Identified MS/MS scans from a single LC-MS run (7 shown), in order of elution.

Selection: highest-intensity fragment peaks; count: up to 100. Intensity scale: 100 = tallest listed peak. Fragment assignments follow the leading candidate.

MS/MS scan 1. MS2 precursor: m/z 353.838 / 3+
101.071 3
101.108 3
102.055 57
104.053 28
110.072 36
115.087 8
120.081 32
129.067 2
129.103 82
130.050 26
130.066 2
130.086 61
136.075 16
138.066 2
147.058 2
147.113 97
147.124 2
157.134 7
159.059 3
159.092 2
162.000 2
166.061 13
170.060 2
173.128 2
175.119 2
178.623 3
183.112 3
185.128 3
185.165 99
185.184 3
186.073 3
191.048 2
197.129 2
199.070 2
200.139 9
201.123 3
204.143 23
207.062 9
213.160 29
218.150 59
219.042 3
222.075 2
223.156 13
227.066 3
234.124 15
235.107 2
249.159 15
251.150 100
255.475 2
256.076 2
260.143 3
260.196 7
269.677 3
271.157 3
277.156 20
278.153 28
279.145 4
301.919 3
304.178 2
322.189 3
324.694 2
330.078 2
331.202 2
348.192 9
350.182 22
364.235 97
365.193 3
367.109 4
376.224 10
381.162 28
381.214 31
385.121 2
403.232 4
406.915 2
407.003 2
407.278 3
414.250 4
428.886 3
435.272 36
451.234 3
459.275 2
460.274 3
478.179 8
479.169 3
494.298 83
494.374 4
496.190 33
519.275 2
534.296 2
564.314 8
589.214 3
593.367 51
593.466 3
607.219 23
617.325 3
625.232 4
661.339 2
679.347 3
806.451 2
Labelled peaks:
101.108,immonium K
102.055,immonium E
104.053,immonium M
110.072,immonium H
129.103,y1-H2O
130.086,y1-NH3
147.113,y1
157.134,internal LA-CO
185.128,internal LA
191.048,internal DC-CO
219.042,internal DC
223.156,a2
251.150,b2
260.143,y2-H2O
278.153,y2
322.189,internal HLA
364.235,b3
381.162,y3
407.278,a4
435.272,b4
451.234,internal HLAE
478.179,y4-H2O
496.190,y4
564.314,b5
607.219,y5-H2O
625.232,y5
679.347,b6
Peptide call: LHLAEDCMK
Conf.: 0.99
Other contenders: none close
Taxon: Mus musculus
Precursor neutral mass: 1058.492 Da
Cleavage: one end was not made by the enzyme

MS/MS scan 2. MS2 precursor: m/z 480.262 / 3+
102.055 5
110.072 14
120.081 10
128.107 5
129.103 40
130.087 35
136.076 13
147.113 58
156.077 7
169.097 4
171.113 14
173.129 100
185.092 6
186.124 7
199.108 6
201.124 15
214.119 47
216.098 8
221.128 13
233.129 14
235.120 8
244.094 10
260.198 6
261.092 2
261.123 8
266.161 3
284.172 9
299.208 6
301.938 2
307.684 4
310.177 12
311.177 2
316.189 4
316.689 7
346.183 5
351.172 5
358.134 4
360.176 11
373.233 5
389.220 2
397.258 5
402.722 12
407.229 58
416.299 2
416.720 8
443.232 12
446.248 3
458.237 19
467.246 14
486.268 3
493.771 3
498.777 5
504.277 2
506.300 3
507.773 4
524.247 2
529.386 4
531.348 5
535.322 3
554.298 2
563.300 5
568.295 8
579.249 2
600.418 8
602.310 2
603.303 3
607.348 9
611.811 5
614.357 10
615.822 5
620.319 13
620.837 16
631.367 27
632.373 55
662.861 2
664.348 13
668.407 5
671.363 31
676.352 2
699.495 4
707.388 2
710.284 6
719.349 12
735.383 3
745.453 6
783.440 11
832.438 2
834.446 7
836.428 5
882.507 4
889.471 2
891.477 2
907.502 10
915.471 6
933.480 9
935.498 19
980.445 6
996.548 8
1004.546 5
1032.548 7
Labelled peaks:
129.103,y1-H2O
130.087,y1-NH3
136.076,immonium Y
147.113,y1
171.113,a2
199.108,b2
310.177,y2
351.172,b6-H2O^2+
360.176,b6^2+
389.220,y3-H2O
407.229,y3
416.720,b7^2+
458.237,b8-H2O^2+
467.246,b8^2+
506.300,y4
507.773,b9-H2O^2+
607.348,y5
620.837,y10^2+
671.363,y11^2+
719.349,b6
832.438,b7
915.471,b8-H2O
933.480,b8
1032.548,b9
Peptide call: PTYRNSITVPYK
Conf.: 0.99
Other contenders: none close
Taxon: Mus musculus
Precursor neutral mass: 1437.764 Da

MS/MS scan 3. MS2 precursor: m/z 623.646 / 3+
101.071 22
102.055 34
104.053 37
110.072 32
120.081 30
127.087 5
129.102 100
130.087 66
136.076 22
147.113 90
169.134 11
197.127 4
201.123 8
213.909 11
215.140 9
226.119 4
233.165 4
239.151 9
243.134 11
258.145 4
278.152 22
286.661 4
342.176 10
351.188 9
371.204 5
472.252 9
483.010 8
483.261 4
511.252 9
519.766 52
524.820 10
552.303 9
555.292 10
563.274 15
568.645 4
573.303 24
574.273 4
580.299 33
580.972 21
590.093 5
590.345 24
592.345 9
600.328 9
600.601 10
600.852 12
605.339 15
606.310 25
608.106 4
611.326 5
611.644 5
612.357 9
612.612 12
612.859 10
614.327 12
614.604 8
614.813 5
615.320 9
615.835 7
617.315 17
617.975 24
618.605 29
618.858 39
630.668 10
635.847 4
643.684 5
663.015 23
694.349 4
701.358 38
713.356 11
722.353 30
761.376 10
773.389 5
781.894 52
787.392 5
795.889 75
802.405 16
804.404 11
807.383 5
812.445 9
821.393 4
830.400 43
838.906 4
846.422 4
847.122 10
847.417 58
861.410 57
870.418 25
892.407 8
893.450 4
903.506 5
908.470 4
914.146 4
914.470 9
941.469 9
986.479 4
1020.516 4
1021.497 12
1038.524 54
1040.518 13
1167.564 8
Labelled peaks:
101.071,immonium Q
102.055,immonium E
104.053,immonium M
120.081,b2-NH3^2+
129.102,y1-H2O
130.087,y1-NH3
147.113,y1
201.123,internal LS
239.151,b2-NH3
278.152,y2
342.176,b6-H2O^2+
371.204,b3
472.252,b4
511.252,y9-NH3^2+
519.766,y9^2+
555.292,b5-H2O
573.303,b5
701.358,b6
713.356,b13-H2O^2+
722.353,b13^2+
795.889,b14^2+
802.405,a7
830.400,b7
861.410,b15^2+
941.469,y8
1020.516,y9-H2O
1021.497,y9-NH3
1038.524,y9
1167.564,y10
Peptide call: VRDTTQEPCGRLSFMK selected as M+1
Conf.: 0.99
Other contenders: none close
Taxon: Mus musculus
Precursor neutral mass: 1867.916 Da (M+1 peak)

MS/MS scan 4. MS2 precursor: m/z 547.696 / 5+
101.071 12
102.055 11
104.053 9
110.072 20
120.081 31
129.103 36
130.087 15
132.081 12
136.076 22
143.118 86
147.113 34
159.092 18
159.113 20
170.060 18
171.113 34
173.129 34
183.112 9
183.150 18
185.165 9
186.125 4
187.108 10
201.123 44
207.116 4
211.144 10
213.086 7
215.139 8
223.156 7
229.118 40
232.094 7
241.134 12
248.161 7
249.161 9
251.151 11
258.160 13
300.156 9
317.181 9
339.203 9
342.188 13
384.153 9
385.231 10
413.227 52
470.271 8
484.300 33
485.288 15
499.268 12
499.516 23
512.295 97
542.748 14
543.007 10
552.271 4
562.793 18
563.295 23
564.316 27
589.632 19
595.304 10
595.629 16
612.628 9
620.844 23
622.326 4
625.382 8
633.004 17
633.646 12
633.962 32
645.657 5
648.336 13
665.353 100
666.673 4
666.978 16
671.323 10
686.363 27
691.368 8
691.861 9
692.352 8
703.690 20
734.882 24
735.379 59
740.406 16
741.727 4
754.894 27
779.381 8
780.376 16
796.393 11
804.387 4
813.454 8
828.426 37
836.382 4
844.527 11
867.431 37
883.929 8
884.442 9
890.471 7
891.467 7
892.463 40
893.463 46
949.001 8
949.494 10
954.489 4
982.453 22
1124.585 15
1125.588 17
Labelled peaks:
101.071,immonium Q
104.053,immonium M
110.072,immonium H
120.081,immonium F
207.116,b4^2+
339.203,internal PLQ
342.188,b3
385.231,a4
413.227,b4
484.300,a5
485.288,y9^2+
512.295,b5
595.304,y16^3+
620.844,y12^2+
625.382,b6
633.004,y17^3+
665.353,y18^3+
686.363,y13^2+
692.352,b19^3+
703.690,y19^3+
740.406,b7
754.894,y14^2+
813.454,y8
828.426,y15^2+
883.929,y16-NH3^2+
892.463,y16^2+
949.001,y17^2+
Peptide call: RNAAVIDPLQFHMGVDRPGVTNVAR selected as M+1
Conf.: 0.99
Other contenders: none close
Taxon: Mus musculus
Precursor neutral mass: 2733.444 Da (M+1 peak)

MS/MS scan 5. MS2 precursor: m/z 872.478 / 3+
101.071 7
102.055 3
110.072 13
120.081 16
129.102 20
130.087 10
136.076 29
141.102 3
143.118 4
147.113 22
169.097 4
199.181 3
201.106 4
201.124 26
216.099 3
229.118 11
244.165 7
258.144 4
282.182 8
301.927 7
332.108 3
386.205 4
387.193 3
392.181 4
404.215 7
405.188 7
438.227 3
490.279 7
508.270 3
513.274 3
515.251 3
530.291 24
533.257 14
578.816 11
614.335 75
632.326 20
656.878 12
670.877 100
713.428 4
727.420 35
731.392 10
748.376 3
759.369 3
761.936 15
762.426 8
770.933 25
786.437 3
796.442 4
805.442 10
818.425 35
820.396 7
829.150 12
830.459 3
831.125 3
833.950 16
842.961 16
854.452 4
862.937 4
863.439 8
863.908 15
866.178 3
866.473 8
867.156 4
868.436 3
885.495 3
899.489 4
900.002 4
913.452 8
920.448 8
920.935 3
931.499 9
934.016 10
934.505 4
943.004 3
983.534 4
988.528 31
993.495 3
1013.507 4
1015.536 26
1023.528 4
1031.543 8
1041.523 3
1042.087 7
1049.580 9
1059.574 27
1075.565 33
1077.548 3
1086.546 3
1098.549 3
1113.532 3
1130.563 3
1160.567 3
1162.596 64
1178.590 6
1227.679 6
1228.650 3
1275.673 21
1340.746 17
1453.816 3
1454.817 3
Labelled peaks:
101.071,immonium Q
102.055,immonium E
110.072,immonium H
129.102,y1-H2O
130.087,y1-NH3
141.102,internal AP-CO
143.118,a2
147.113,y1
169.097,internal AP
201.124,internal IS
229.118,internal VE
258.144,y2-H2O
282.182,internal IAP
386.205,y3-H2O
387.193,y3-NH3
404.215,y3
405.188,b4
438.227,b8^2+
515.251,y4-H2O
530.291,b10^2+
533.257,y4
578.816,b11^2+
614.335,b12^2+
670.877,b13^2+
727.420,b14^2+
731.392,y6
761.936,b15-H2O^2+
762.426,b15-NH3^2+
770.933,b15^2+
805.442,b16-H2O^2+
818.425,y7
833.950,b17-H2O^2+
842.961,b17^2+
866.473,precursor-H2O^3+
931.499,y8
934.016,b19-H2O^2+
934.505,b19-NH3^2+
988.528,b9
1042.087,b21^2+
1049.580,y20^2+
1059.574,b10
1075.565,y10
1162.596,y11
1275.673,y12
1340.746,b13
1453.816,b14
1454.817,b14 iso1
Peptide call: AVD[Dehydrated]HINSRIAPALISSGISVVEQEK
Conf.: 0.85
Other contenders: none close
Taxon: Mus musculus
Precursor neutral mass: 2614.412 Da

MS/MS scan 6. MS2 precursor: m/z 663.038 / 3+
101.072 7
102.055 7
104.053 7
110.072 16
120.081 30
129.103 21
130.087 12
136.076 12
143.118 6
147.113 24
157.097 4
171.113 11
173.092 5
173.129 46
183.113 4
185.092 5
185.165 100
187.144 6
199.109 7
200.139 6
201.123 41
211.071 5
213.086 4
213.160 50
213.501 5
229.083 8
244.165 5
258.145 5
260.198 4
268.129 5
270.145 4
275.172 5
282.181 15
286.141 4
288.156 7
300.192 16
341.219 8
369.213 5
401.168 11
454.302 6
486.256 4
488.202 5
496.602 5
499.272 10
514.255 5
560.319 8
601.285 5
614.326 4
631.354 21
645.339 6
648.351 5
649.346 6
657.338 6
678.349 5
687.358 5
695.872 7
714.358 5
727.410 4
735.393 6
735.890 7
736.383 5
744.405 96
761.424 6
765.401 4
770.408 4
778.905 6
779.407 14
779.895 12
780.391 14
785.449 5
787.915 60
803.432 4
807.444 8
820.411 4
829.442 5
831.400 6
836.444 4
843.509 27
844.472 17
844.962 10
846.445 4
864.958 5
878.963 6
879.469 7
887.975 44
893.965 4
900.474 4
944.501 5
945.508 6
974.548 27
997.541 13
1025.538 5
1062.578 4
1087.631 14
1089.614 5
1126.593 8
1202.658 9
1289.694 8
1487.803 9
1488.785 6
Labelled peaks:
101.072,immonium Q
102.055,immonium E
104.053,immonium M
129.103,y1-H2O
130.087,y1-NH3
147.113,y1
157.097,internal SP-CO
171.113,internal PT-CO
173.129,internal LS-CO
183.113,internal LS-H2O
185.092,internal SP
185.165,a2
199.109,internal PT
201.123,internal LS
213.160,b2
258.145,y2-NH3
268.129,internal SPT-H2O
270.145,internal SLS-H2O
275.172,y2
282.181,b3-H2O
286.141,internal SPT
288.156,internal SLS
300.192,b3
401.168,internal PTSD
514.255,internal PTSDL
560.319,y4
614.326,y5-NH3
631.354,y5
645.339,y11^2+
687.358,y12-NH3^2+
695.872,y12^2+
727.410,y6-NH3
735.393,y13-H2O^2+
735.890,y13-NH3^2+
744.405,y13^2+
778.905,y14-H2O^2+
779.407,y14-NH3^2+
785.449,b8
787.915,y14^2+
843.509,y7
878.963,y16-H2O^2+
879.469,y16-NH3^2+
887.975,y16^2+
900.474,b9
974.548,y8
1087.631,y9
1126.593,b11-H2O
1202.658,y10
1289.694,y11
1487.803,y13
Peptide call: VLSLSPTSDLMVIAREQK
Conf.: 0.99
Other contenders: none close
Taxon: Mus musculus
Precursor neutral mass: 1986.092 Da
Cleavage: one end was not made by the enzyme

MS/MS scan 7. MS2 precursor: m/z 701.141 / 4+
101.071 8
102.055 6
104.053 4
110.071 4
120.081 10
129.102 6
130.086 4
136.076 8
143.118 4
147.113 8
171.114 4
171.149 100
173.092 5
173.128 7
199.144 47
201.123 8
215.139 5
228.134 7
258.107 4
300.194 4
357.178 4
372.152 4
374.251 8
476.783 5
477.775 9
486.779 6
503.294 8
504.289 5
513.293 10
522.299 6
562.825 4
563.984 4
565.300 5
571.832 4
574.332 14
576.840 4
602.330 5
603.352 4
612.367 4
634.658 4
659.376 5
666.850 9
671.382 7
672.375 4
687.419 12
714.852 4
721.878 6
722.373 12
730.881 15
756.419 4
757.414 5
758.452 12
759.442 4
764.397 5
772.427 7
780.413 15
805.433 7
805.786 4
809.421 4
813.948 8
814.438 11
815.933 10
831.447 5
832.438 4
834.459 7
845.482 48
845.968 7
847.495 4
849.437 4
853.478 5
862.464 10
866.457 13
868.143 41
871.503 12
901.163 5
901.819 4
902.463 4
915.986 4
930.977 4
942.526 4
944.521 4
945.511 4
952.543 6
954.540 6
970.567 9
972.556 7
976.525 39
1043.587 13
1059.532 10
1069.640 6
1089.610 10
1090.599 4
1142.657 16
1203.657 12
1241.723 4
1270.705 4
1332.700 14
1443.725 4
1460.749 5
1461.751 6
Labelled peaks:
101.071,immonium Q
102.055,immonium E
104.053,immonium M
129.102,y1-H2O
130.086,y1-NH3
143.118,internal AV-CO
147.113,y1
171.114,internal AV
171.149,a2
173.092,internal TA
173.128,internal VT-CO
199.144,b2
201.123,internal VT
215.139,internal LT
228.134,internal VQ
258.107,internal QE
300.194,b3
357.178,internal VQE
372.152,internal QEN
374.251,y3
476.783,b10-H2O^2+
503.294,y4
574.332,y5
576.840,b12-H2O^2+
602.330,y11^2+
612.367,b13-H2O^2+
666.850,y12^2+
687.419,y6
721.878,y13-H2O^2+
722.373,y13-NH3^2+
730.881,y13^2+
758.452,y7
780.413,y14^2+
815.933,y15^2+
834.459,y24^3+
845.482,y8
866.457,y16^2+
868.143,y25^3+
901.163,y26^3+
915.986,y17^2+
970.567,b10
976.525,y9
1069.640,b11
1089.610,y10
1203.657,y11
1241.723,b13
1332.700,y12
1443.725,y13-NH3
1460.749,y13
1461.751,y13 iso1
Peptide call: VVTSGGRVLTVTAVQENLMSALAEARK selected as M+1
Conf.: 0.99
Other contenders: none close
Taxon: Mus musculus
Precursor neutral mass: 2800.535 Da (M+1 peak)

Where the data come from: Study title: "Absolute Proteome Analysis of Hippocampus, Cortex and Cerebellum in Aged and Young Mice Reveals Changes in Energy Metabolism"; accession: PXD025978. Source species: Mus musculus. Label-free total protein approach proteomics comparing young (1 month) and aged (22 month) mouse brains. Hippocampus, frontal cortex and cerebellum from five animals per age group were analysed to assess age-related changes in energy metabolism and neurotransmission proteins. Recorded for this sample: strain: C57BL/10J; extract: SDS lysate, MED FASP LysC and trypsin digest. The protease used was trypsin. MS instrument: Q Exactive HF | fragmentation: HCD.